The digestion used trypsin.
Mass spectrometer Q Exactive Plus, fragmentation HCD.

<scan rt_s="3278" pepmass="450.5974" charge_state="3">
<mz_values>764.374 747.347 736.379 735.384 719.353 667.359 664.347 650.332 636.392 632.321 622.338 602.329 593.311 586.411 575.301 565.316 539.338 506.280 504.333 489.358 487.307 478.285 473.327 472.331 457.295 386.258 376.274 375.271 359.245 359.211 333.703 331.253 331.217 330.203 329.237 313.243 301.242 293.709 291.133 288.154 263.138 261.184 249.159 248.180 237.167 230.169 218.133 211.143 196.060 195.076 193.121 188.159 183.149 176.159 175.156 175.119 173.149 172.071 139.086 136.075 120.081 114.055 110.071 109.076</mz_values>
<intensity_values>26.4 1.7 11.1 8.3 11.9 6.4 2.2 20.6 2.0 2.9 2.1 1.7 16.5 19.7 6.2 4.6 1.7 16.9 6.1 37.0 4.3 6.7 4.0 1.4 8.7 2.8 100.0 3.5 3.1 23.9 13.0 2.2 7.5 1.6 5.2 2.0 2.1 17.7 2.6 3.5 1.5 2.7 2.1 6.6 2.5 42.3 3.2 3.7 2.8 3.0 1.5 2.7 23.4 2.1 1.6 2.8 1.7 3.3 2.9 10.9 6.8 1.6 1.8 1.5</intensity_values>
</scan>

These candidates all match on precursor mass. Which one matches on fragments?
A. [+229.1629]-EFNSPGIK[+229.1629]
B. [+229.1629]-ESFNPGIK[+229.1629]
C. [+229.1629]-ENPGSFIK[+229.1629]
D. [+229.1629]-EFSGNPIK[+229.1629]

D, i.e. [+229.1629]-EFSGNPIK[+229.1629]. In terms of matched b and y ions, the counts are 4 for A, 4 for B, 3 for C and 9 for D.

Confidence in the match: 99%
Ion assignments: 376.274: y1, 230.169: intact tag, 489.358: y2, 764.374: b5, 359.211: b1, 183.149: int PI-CO, 650.332: b4, 586.411: y3, 293.709: y3^2+, 506.280: b2, 593.311: b3, 736.379: a5, 331.217: a1, 120.081: imm F, 478.285: a2, 575.301: b3-H2O, 565.316: a3, 211.143: int PI, 172.071: int GN, 359.245: y1-NH3, 632.321: b4-H2O, 622.338: a4, 747.347: b5-NH3, 472.331: y2-NH3